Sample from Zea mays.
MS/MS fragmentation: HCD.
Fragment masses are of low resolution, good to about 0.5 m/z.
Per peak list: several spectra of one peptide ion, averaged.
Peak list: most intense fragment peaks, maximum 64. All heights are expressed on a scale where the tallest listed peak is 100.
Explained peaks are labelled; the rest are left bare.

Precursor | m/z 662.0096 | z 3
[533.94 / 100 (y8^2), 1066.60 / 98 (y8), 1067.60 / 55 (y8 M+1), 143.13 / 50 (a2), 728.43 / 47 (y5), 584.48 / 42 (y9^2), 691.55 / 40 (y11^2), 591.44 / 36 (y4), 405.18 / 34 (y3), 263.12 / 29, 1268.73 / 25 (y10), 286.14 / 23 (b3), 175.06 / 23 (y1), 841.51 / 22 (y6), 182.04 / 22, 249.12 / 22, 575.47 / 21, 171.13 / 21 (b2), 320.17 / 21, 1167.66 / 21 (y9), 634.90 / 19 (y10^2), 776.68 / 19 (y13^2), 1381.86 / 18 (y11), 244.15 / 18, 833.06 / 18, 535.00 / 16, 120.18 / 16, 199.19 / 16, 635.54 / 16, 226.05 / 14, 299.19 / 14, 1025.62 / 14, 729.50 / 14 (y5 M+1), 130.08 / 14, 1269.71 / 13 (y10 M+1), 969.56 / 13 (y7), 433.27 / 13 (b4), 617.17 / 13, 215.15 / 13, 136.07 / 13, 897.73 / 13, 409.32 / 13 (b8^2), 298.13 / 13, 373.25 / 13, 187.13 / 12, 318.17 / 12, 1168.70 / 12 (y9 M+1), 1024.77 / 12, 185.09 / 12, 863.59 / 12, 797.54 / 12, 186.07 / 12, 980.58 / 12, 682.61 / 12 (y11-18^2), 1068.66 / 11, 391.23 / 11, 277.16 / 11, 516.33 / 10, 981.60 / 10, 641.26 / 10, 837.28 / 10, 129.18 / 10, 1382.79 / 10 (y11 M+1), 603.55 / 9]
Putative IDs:
1. AVDM[+15.9949]GILTTPQLHWMVR: secure
Modified residues: oxidation on M4
Formula: C88H142N24O24S2
Stretches of unproven order: A1-V2, G5-I6, M15-V16